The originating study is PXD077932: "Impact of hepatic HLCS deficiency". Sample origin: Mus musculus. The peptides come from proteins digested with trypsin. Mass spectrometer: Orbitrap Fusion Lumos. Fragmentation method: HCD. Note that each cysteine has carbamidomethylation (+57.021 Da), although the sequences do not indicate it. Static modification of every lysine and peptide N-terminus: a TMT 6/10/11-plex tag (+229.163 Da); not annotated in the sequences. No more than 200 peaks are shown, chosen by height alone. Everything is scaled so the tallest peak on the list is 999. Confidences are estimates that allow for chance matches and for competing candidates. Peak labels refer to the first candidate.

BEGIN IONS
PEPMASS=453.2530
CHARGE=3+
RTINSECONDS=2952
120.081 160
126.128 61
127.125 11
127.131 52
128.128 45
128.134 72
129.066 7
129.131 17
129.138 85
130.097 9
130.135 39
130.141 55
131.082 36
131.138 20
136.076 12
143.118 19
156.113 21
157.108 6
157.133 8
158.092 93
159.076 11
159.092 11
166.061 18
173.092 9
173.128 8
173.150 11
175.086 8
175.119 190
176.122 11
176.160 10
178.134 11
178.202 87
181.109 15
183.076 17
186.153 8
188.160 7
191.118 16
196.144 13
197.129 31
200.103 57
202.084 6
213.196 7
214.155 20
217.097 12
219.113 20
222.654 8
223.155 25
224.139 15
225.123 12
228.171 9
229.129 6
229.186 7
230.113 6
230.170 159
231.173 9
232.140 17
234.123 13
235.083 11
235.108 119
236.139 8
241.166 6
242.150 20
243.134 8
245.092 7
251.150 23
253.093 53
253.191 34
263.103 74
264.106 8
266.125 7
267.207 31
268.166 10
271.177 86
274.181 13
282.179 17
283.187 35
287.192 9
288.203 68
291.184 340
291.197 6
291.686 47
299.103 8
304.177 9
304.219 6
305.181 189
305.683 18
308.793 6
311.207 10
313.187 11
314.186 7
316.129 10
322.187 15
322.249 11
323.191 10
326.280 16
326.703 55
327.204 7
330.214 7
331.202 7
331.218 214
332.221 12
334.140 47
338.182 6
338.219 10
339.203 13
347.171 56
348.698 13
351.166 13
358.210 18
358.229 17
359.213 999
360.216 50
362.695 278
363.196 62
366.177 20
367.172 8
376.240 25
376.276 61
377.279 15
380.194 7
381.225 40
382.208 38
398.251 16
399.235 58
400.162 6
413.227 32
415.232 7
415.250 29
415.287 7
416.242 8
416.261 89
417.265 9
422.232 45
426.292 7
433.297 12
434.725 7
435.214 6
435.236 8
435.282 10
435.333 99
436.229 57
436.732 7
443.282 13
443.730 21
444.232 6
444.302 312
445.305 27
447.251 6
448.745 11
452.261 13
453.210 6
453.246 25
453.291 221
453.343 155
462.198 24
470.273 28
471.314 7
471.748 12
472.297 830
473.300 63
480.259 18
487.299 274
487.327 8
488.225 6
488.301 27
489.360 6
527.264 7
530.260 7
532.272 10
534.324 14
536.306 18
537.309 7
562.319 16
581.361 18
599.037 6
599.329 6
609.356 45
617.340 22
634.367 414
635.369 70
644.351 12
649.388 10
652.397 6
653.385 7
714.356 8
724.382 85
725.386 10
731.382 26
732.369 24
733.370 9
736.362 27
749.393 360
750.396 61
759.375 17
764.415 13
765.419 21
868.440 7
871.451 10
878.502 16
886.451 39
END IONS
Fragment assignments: 120.081 immonium F | 126.128 reporter ion | 127.125 reporter ion | 127.131 reporter ion | 128.128 reporter ion | 128.134 reporter ion | 129.131 reporter ion | 129.138 reporter ion | 130.135 reporter ion | 130.141 reporter ion | 131.138 reporter ion | 157.108 y(1)-H2O | 158.092 y(1)-NH3 | 175.119 y(1) | 176.122 y(1) 13C | 191.118 int(FA-CO) | 200.103 int(AQ) | 214.155 int(QL-CO) | 219.113 int(FA) | 223.155 int(IH-CO) | 230.170 cleaved tag | 231.173 cleaved tag 13C | 235.108 int(DF-CO) | 242.150 int(QL) | 251.150 int(IH) | 253.093 int(HD) | 263.103 int(DF) | 264.106 int(DF) 13C | 271.177 y(2)-NH3 | 288.203 y(2) | 305.181 b(3)²⁺ | 305.683 b(3)²⁺ 13C | 313.187 int(AQL) | 331.218 a(1) | 332.221 a(1) 13C | 334.140 int(DFA) | 347.171 int(FAQ) | 359.213 b(1) | 360.216 b(1) 13C | 362.695 b(4)²⁺ | 363.196 b(4)²⁺ 13C | 366.177 int(IHD) | 398.251 y(3)-H2O | 399.235 y(3)-NH3 | 400.162 int(HDF) | 416.261 y(3) | 417.265 y(3) 13C | 434.725 y(7)-H2O²⁺ | 435.214 y(7)-NH3²⁺ | 436.229 b(5)²⁺ | 436.732 b(5)²⁺ 13C | 443.730 y(7)²⁺ | 444.232 y(7)²⁺ 13C | 444.302 a(2) | 445.305 a(2) 13C | 447.251 prec-H2O³⁺ | 462.198 int(DFAQ) | 470.273 y(4)-NH3 | 471.748 b(6)²⁺ | 472.297 b(2) | 473.300 b(2) 13C | 487.299 y(4) | 488.301 y(4) 13C | 527.264 b(7)-NH3²⁺ | 581.361 a(3) | 609.356 b(3) | 617.340 y(5)-NH3 | 634.367 y(5) | 635.369 y(5) 13C | 724.382 b(4) | 725.386 b(4) 13C | 731.382 y(6)-H2O | 732.369 y(6)-NH3 | 733.370 y(6)-NH3 13C | 749.393 y(6) | 750.396 y(6) 13C | 868.440 y(7)-H2O | 871.451 b(5) | 886.451 y(7)
Possible sequences:
1. EIHDFAQLR [high, 99%]
PTMs: only the fixed ones | Chemical formula: C58[13C]4H97N16[15N]O17 | Calculated mass: 1356.7353 Da | Matched intensity: 73% | Stretches of unproven order: none